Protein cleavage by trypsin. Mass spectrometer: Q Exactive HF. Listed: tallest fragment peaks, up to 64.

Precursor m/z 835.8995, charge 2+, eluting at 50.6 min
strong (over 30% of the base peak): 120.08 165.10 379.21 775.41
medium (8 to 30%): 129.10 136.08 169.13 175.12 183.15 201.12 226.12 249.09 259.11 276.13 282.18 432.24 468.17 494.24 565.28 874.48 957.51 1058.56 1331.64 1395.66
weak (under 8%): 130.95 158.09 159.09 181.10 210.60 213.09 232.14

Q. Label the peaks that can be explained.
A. 175.12 [y1 +R], 232.14 [y2 +G], 379.21 [y3 +F], 494.24 [y4 +D], 565.28 [y5 +A], 775.41 [y7 +PL], 874.48 [y8 +V], 1395.66 [y13], 276.13 [b2 +FQ], 158.09 [y1-NH3], 1058.56 [y10-CH4SO], 259.11 [b2-NH3], 249.09 [int. TM(+15.99)], 282.18 [int. PLA], 120.08 [immonium F]

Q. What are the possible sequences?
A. FQSGETM(+15.99)VPLADFGR
Estimated probability: 99%